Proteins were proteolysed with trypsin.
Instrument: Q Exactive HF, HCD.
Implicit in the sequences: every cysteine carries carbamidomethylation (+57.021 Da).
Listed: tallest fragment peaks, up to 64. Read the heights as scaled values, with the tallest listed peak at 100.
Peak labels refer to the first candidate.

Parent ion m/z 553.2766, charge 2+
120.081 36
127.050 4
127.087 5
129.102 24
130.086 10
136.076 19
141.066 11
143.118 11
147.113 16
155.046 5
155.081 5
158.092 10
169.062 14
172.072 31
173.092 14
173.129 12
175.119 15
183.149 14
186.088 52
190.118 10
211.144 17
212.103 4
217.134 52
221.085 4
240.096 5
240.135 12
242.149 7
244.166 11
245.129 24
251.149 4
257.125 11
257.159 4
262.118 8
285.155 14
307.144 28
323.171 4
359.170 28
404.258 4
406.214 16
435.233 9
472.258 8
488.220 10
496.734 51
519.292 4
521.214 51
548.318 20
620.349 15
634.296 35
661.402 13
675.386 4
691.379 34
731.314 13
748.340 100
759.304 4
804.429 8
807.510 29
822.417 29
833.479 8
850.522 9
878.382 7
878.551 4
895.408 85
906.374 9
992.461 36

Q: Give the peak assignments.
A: {"175.119": "y1", "521.214": "y4", "634.296": "y5", "748.340": "y6", "895.408": "y7", "992.461": "y8", "496.734": "y8 2+", "211.144": "b2", "472.258": "b4", "158.092": "y1-NH3", "731.314": "y6-NH3", "878.382": "y7-NH3", "488.220": "y8-NH3 2+", "183.149": "a2", "217.134": "internal PF-CO", "245.129": "internal PF", "262.118": "internal FN", "285.155": "internal NLG", "359.170": "internal PFN", "120.081": "F immonium"}

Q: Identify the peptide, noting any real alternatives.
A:
1. IPFNLGCER: 0.99